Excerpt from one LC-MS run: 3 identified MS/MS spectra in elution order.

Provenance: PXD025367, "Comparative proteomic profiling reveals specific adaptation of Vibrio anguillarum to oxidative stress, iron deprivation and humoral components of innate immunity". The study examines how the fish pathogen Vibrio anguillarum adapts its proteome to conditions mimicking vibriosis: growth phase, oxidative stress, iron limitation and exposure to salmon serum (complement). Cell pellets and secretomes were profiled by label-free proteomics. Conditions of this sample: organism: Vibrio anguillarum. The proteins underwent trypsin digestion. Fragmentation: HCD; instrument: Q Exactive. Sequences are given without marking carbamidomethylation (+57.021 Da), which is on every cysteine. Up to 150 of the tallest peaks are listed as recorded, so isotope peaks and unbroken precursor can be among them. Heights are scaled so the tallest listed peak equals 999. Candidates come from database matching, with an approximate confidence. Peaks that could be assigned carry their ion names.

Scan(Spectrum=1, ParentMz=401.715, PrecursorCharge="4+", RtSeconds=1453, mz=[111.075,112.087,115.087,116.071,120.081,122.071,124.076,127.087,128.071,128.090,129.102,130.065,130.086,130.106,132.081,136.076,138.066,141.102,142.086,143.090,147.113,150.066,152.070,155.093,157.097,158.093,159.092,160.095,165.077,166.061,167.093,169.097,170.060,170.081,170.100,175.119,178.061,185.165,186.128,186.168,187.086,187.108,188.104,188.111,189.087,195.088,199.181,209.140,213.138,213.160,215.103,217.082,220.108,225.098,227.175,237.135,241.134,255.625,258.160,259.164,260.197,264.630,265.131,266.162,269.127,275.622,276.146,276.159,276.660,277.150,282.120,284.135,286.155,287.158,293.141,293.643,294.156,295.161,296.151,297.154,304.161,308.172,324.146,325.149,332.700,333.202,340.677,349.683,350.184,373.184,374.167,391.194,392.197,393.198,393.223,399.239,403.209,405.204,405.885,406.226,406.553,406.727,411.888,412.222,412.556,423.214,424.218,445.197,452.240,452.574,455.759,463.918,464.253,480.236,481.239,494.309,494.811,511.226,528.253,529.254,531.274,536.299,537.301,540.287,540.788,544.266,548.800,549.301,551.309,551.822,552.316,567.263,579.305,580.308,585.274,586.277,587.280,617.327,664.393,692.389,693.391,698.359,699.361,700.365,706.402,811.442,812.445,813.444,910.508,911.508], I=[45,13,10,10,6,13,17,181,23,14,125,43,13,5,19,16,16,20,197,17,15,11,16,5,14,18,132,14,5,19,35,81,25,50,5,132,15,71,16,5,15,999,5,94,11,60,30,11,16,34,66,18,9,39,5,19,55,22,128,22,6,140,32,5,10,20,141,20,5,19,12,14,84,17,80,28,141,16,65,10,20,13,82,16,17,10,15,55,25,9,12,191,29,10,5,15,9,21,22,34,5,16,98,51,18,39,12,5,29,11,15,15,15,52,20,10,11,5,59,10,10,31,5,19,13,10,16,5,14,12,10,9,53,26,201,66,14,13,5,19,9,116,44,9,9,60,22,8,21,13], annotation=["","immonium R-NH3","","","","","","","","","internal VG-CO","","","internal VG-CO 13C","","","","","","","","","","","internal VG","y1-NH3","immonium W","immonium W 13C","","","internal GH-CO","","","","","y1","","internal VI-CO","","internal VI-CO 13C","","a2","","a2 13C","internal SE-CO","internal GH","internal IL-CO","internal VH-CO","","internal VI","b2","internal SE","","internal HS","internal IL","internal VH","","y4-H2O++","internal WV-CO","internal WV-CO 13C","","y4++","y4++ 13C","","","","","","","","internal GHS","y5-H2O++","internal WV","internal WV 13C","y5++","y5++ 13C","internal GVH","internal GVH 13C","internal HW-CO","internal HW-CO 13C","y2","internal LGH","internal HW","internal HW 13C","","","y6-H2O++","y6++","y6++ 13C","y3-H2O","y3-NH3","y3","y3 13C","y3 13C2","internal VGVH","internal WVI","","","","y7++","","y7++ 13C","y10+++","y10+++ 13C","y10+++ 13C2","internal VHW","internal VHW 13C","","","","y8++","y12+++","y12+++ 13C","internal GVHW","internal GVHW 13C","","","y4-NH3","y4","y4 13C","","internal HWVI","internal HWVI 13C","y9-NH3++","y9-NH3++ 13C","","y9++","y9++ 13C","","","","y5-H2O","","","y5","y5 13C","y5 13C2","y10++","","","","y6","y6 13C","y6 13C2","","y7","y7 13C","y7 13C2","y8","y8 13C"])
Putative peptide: DVGVHWVILGHSER
ID confidence: very high
Other possibilities: none found
Order not shown by the fragments: D1-V2, G3-V4

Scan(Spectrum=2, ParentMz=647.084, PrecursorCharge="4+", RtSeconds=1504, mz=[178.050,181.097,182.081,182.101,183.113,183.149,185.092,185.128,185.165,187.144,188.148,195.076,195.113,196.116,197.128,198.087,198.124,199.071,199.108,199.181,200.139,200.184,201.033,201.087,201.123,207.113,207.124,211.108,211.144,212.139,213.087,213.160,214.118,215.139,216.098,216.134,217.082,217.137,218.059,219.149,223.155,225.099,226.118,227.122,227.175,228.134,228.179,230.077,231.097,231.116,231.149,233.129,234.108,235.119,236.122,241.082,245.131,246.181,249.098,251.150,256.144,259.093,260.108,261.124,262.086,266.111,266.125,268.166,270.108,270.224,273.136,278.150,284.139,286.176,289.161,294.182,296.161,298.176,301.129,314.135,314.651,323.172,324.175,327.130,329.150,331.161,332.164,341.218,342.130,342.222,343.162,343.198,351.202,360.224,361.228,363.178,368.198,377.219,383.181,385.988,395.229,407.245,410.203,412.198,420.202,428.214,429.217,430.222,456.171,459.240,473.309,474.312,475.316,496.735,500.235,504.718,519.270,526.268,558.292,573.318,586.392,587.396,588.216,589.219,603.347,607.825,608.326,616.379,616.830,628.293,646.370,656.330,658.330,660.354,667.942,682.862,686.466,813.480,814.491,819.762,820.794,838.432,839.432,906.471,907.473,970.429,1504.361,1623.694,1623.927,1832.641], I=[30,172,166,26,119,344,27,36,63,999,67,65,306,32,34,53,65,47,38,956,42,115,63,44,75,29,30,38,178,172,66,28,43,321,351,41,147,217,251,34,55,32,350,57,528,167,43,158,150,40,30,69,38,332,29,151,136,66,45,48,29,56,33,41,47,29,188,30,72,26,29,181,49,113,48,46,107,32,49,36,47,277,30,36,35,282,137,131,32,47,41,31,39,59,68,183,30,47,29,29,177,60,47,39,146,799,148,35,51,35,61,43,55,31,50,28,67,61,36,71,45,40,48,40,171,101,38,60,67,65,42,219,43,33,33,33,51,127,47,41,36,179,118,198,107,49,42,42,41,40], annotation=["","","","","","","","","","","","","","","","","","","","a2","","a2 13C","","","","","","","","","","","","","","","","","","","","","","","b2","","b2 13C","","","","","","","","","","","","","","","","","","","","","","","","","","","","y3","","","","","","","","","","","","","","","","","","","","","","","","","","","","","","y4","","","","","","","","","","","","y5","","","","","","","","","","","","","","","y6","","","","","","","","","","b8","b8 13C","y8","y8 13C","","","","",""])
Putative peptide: LILNDGPDGGQSVYHIHIHVMGGR
ID confidence: high
Other possibilities: none found
Order not shown by the fragments: L3-D8, G9-I16, H17-I18, G22-R24

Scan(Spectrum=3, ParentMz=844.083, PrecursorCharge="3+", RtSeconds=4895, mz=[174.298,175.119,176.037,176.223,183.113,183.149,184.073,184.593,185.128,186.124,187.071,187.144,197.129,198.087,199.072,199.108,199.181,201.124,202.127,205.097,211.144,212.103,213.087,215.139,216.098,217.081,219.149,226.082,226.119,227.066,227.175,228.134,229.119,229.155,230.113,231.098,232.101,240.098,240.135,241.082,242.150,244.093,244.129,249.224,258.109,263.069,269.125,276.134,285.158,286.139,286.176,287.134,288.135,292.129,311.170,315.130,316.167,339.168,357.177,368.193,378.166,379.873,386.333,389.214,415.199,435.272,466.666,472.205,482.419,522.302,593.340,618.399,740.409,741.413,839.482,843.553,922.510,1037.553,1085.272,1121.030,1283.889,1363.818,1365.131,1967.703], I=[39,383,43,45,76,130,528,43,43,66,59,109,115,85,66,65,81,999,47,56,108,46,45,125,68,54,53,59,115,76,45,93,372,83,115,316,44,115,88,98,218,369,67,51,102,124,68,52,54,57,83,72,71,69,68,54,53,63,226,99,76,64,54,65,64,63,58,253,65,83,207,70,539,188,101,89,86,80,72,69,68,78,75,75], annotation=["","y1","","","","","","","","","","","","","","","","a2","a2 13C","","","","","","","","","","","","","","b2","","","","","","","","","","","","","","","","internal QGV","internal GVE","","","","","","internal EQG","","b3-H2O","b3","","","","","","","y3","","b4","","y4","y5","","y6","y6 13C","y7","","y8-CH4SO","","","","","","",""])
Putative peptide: DIQDLQFGVEQGVDM[Oxidation]VFASFIR
ID confidence: high
Other possibilities: none found
Order not shown by the fragments: D1-I2, L5-M15, F20-I21